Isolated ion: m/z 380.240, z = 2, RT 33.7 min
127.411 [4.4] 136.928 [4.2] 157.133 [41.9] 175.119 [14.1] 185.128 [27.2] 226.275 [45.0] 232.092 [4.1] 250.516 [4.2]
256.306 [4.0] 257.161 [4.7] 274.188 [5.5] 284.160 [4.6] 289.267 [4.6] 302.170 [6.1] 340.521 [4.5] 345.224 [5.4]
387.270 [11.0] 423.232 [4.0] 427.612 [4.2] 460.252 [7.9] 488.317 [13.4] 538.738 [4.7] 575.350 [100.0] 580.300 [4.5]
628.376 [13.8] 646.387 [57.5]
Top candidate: LASTLVR
Probability correct: 99%
Other possibilities: -
Molecular formula: C33H62N10O10 | Calculated monoisotopic mass: 758.4650 Da | Share of listed intensity explained: 74% | Bond coverage: 6 of 6 | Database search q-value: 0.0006
Peak annotations:
- 575.35: y_5
- 646.39: y_6
- 157.13: a_2
- 185.13: b_2
- 175.12: y_1
- 628.38: y_6-H2O
- 488.32: y_4
- 387.27: y_3
- 302.17: int STL
- 274.19: y_2
- 257.16: y_2-NH3
- 284.16: int STL-H2O

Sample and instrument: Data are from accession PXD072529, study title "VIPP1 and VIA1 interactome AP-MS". Species in the dataset: Synechocystis sp. PCC 6803 and Chlamydomonas reinhardtii. Proteolysis: trypsin. Fragmented by HCD.